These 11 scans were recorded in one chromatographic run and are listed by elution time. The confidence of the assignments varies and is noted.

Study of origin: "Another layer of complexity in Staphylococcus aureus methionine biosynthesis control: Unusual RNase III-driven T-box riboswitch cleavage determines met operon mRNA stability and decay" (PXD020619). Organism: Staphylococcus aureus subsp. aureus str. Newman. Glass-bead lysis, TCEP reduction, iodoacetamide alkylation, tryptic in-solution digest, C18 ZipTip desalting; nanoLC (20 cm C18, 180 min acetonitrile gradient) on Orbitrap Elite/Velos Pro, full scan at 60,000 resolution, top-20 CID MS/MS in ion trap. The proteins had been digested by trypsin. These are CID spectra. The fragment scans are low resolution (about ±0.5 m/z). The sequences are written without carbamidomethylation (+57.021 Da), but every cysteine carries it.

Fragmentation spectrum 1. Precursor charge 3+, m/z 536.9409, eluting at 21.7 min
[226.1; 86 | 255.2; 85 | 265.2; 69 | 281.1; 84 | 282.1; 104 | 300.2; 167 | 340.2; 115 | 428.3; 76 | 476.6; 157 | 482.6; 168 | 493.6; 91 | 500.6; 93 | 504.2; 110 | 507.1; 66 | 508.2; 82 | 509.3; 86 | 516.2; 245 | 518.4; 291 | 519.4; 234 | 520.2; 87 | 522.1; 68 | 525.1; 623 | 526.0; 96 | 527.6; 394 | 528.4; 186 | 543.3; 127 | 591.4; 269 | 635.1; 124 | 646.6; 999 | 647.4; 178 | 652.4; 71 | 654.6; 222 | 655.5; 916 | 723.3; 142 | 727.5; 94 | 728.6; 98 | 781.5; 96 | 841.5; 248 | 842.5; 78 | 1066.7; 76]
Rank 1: YK[Label:13C(6)15N(2)]QDPQSYK[Label:13C(6)15N(2)]DNAK[Label:13C(6)15N(2)] [99%]
Peak identities: 226.1: y2, 282.1: b2-H2O, 300.2: b2, 340.2: y3, 525.1: y9-H2O^2, 543.3: b4, 591.4: y5, 646.6: y11-H2O^2, 655.5: y11^2, 723.3: y12^2, 841.5: y7, 842.5: y7 iso1, 1066.7: y9

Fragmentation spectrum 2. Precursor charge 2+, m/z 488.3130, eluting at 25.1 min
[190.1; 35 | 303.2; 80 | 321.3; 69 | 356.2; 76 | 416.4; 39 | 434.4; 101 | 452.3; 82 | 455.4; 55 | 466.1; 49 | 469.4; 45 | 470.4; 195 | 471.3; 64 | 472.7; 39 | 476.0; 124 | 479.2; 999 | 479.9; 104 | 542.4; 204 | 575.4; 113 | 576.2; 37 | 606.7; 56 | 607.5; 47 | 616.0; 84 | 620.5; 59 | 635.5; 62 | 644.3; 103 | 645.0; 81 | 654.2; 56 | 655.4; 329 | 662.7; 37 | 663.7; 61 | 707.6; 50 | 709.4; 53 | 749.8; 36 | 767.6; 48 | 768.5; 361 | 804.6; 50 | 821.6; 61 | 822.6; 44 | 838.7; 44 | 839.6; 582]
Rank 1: K[Label:13C(6)15N(2)]AILSVSNK[Label:13C(6)15N(2)] [99%]
Peak identities: 190.1: b2-H2O, 303.2: b3-H2O, 321.3: b3, 356.2: y3, 416.4: b4-H2O, 434.4: b4, 455.4: y4, 479.2: precursor-H2O^2, 542.4: y5, 620.5: b6, 655.4: y6, 707.6: b7, 768.5: y7, 804.6: b8-NH3, 839.6: y8

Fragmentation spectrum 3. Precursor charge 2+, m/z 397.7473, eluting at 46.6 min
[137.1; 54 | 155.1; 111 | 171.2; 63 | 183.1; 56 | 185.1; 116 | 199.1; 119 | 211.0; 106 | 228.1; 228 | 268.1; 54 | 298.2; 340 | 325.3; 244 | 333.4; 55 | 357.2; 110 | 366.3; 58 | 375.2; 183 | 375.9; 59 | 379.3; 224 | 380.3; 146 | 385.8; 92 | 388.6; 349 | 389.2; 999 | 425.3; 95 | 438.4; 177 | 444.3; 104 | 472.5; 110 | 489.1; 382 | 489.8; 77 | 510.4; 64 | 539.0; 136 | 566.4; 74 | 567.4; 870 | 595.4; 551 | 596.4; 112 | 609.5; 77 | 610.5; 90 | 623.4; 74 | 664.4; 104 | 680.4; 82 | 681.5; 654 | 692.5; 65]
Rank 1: LNELGIK[Label:13C(6)15N(2)] [99%]
Peak identities: 137.1: y1-H2O, 155.1: y1, 211.0: b2-NH3, 228.1: b2, 268.1: y2, 325.3: y3, 357.2: b3, 389.2: precursor-H2O^2, 438.4: y4, 567.4: y5, 623.4: b6-NH3, 664.4: y6-NH3, 681.5: y6

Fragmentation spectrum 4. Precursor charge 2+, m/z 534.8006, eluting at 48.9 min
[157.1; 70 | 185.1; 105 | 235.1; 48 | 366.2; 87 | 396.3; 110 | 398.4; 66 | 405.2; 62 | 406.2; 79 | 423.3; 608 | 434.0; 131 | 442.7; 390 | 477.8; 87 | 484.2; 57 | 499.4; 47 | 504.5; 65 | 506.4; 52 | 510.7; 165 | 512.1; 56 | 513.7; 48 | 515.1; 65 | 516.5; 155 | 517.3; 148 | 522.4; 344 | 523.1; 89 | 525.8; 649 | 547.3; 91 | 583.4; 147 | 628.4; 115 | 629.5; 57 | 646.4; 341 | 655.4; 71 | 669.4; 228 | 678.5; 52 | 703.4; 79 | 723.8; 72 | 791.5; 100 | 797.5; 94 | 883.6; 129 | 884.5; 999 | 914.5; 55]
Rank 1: AISQFVGPNK[Label:13C(6)15N(2)] [99%]
Peak identities: 157.1: a2, 185.1: b2, 366.2: y3, 405.2: y4-H2O, 406.2: y4-NH3, 423.3: y4, 434.0: y8-H2O^2, 442.7: y8^2, 499.4: y9^2, 522.4: y5, 525.8: precursor-H2O^2, 547.3: b5, 628.4: b6-H2O, 646.4: b6, 669.4: y6, 703.4: b7, 797.5: y7, 884.5: y8, 914.5: b9

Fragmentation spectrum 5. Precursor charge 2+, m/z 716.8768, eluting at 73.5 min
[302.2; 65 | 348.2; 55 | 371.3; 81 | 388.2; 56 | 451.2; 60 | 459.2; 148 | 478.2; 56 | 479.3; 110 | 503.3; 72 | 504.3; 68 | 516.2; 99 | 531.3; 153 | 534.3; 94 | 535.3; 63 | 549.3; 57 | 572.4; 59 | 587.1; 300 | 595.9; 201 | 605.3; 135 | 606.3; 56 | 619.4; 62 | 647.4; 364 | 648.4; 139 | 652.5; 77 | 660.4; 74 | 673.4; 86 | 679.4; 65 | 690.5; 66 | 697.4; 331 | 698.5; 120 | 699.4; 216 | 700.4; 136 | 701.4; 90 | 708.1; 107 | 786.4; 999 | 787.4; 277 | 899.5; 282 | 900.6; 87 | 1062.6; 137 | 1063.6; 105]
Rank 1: IEQYLAPGGYGVR[Label:13C(6)15N(4)] [99%]
Peak identities: 371.3: b3, 516.2: b4-H2O, 534.3: b4, 595.9: y11^2, 619.4: a5, 647.4: b5, 648.4: b5 iso1, 660.4: y12^2, 690.5: a6, 708.1: precursor-H2O^2, 786.4: y8, 787.4: y8 iso1, 899.5: y9, 900.6: y9 iso1, 1062.6: y10, 1063.6: y10 iso1

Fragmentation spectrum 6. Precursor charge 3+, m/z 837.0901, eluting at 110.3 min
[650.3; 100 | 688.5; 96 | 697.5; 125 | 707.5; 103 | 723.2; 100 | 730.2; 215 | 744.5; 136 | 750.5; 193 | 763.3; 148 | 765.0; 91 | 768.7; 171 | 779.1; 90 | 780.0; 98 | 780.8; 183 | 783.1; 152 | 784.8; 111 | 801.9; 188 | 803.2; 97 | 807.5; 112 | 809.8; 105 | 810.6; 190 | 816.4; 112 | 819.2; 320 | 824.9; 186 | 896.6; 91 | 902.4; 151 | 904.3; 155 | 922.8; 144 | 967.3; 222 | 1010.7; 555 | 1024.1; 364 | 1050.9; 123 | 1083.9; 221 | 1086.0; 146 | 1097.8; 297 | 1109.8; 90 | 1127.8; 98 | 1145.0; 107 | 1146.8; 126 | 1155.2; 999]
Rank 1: SIDFNEEDQK[Label:13C(6)15N(2)]WVNQAQLLTSK[Label:13C(6)15N(2)] [99%]
Peak identities: 697.5: y6, 750.5: b12^2 or y7-H2O, 768.7: y7, 780.8: y13^2, 807.5: b13^2 or a7, 896.6: y8, 967.3: y16^2, 1010.7: y9, 1024.1: y17^2, 1097.8: y18^2, 1109.8: y10, 1155.2: y19^2

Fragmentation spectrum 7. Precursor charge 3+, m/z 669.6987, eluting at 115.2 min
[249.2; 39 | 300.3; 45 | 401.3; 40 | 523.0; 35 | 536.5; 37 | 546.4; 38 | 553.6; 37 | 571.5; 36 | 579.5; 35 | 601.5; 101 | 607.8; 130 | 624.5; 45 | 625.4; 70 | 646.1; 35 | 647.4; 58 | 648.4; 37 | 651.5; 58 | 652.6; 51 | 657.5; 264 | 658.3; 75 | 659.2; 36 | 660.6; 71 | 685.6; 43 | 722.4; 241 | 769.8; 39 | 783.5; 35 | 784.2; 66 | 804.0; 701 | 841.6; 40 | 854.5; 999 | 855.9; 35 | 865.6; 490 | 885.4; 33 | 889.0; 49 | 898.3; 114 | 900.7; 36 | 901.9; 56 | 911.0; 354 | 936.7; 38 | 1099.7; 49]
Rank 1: VIIDR[Label:13C(6)15N(4)]VTEYLESHISGR[Label:13C(6)15N(4)] [75%]
Peak identities: 536.5: y9^2, 651.5: y11^2, 783.5: b13^2, 841.6: y14^2, 898.3: y15^2, 1099.7: b9

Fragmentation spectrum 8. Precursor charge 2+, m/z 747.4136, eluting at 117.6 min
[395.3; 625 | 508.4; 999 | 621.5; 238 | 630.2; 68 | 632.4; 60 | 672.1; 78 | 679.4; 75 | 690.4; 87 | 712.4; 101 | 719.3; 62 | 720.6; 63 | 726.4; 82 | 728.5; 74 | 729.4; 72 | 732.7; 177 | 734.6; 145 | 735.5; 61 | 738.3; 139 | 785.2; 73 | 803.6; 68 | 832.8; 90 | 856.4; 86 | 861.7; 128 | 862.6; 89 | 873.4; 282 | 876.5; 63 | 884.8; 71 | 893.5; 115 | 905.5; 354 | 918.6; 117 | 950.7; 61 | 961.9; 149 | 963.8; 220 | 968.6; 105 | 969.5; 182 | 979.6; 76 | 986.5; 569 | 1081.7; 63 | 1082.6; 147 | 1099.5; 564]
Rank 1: none found

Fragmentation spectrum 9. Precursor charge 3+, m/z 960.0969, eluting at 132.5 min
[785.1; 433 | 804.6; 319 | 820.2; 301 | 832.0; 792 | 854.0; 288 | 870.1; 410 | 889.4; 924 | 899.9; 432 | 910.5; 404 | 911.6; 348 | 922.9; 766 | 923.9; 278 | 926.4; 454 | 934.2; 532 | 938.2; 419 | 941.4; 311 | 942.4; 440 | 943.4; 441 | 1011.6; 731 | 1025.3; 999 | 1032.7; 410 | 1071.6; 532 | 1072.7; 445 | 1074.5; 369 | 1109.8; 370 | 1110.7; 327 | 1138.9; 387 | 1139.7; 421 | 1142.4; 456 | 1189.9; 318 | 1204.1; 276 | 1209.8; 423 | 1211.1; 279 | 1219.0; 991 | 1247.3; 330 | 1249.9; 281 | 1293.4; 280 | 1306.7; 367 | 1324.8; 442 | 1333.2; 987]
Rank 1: GEPTLELNDDGGYFDLAPTDLGENCR[Label:13C(6)15N(4)] [40%]
Peak identities: 1071.6: y9, 1072.7: y9 iso1, 1142.4: y10

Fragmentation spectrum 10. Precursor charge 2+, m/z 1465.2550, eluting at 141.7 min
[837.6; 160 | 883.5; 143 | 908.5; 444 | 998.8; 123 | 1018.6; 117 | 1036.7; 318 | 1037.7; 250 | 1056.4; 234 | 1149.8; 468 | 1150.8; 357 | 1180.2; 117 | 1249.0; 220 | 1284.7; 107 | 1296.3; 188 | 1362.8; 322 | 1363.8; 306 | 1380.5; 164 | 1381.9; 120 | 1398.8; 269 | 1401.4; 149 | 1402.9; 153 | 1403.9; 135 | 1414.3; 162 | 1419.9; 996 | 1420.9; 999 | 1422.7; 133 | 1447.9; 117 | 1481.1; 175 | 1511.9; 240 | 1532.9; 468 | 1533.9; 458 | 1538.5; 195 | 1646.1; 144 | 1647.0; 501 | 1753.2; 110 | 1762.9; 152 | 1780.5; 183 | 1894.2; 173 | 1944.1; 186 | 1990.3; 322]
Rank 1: ETGLNPSEIDEVIIGNVLQAGQGQNPAR[Label:13C(6)15N(4)] [90%]
Peak identities: 837.6: y8, 908.5: y9, 1018.6: y10-H2O, 1036.7: y10, 1037.7: y10 iso1, 1056.4: b10, 1149.8: y11, 1150.8: y11 iso1, 1249.0: y12, 1284.7: b12, 1362.8: y13, 1363.8: y13 iso1, 1402.9: y14-NH3, 1403.9: y14-NH3 iso1, 1419.9: y14, 1420.9: y14 iso1, 1532.9: y15, 1533.9: y15 iso1, 1646.1: y16, 1762.9: b17-H2O, 1894.2: b18

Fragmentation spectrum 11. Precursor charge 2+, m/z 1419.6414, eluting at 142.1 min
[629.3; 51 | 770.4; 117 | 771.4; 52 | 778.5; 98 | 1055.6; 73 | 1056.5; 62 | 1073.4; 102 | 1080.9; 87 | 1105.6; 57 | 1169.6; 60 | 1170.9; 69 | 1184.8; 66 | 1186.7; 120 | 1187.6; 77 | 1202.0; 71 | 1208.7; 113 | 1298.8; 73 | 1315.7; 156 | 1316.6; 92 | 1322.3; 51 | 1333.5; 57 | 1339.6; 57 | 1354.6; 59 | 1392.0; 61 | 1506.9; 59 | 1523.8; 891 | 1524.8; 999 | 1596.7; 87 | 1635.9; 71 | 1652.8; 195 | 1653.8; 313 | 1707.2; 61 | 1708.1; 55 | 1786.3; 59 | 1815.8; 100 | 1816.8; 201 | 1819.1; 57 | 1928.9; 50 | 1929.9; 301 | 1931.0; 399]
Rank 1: GYTTEMLINYEPSMQYFNEWWK[Label:13C(6)15N(2)] [90%]
Peak identities: 770.4: y5, 771.4: y5 iso1, 778.5: b7-H2O, 1080.9: y7, 1169.6: b10-NH3, 1186.7: b10, 1187.6: b10 iso1, 1208.7: y8, 1298.8: b11-NH3, 1315.7: b11, 1316.6: b11 iso1, 1339.6: y9, 1506.9: y11-NH3, 1523.8: y11, 1524.8: y11 iso1, 1635.9: y12-NH3, 1652.8: y12, 1815.8: y13, 1929.9: y14, 1931.0: y14 iso1